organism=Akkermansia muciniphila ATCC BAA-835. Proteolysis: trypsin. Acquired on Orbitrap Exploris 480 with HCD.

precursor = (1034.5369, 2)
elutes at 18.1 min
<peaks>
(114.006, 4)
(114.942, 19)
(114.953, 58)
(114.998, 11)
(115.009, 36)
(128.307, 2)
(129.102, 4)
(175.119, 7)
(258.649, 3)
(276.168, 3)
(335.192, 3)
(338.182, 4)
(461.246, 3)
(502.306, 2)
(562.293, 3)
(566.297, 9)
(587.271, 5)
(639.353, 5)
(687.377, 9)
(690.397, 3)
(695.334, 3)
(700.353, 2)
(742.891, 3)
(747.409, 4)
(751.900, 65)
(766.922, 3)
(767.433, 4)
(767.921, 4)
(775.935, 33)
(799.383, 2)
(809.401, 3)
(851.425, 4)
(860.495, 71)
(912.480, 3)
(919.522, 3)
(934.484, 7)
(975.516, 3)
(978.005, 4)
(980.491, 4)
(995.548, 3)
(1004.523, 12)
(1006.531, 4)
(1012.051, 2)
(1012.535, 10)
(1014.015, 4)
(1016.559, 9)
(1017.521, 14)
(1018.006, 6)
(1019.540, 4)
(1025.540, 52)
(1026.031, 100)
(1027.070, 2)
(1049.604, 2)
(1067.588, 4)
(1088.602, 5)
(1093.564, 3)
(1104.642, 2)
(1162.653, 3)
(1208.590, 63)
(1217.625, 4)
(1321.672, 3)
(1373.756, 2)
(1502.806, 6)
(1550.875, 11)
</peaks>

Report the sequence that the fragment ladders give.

For the precursor at m/z 1034.5369 in charge state 2+, the neutral mass is 2067.059 Da.

The y series goes from the C-terminus, and its starting value is water plus a proton (19.018):
y1 175.119: +156.101 = R
y2 276.168: +101.049 = T
y4 461.246: +185.078 = a gap consistent with A + N, or G + Q
y5 562.293: +101.047 = T
y6 690.397: +128.104 = K
y7 747.409: +57.012 = G
y8 860.495: +113.086 = L/I
y9 975.516: +115.021 = D
y10 1088.602: +113.086 = L/I
y12 1373.756: +285.154 = a gap consistent with E + R, or V + W
y13 1502.806: +129.050 = E
Subtract the last y ion from the whole peptide (MH+): 565.26 = a gap (residues unknown)

Here is the b series, read from the N-terminus and starting from a proton (1.007):
b? 338.182: +337.175 = a gap (residues unknown)
b? 566.297: +228.115 = a gap consistent with D + L/I, or E + V
b? 695.334: +129.037 = E
b? 851.425: +156.091 = R
b? 1093.564: +242.139 = a gap consistent with E + L/I, or K + N
b? 1208.590: +115.026 = D
b? 1321.672: +113.082 = L/I

Across the two ladders, b 851.425 to the complement of y 1088.602: 129.05 = E

Partial sequence: [gap 337.175][gap 228.115]ERELDLGKT[gap 185.078]TR. Any L could be I.

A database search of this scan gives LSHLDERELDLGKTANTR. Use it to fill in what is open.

337.175: LSH, 337.175 by calculation
228.115: LD, 228.111 by calculation
185.078: AN, 185.080 by calculation
Peptide mass: 2067.071 Da (calculated).

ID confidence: high
Identified fragments:
| m/z | ion |
|---|---|
| 1026.03 | precursor-17^2 |
| 860.50 | y8 |
| 751.90 | y13^2 |
| 1208.59 | b10 |
| 1025.54 | precursor-18^2 |
| 566.30 | b5 |
| 687.38 | y12^2 |
| 175.12 | y1 |
| 934.48 | y16^2 |
| 1502.81 | y13 |
| 1088.60 | y10 |
| 338.18 | b3 |
| 747.41 | y7 |
| 980.49 | b8 |
| 978.01 | y17^2 |
| 851.43 | b7 |
| 742.89 | y13-18^2 |
| 975.52 | y9 |
| 809.40 | y14^2 |
| 1321.67 | b11 |
| 1093.56 | b9 |
| 695.33 | b6 |
| 690.40 | y6 |
| 276.17 | y2 |
| 562.29 | y5 |
| 461.25 | y4 |
| 1373.76 | y12 |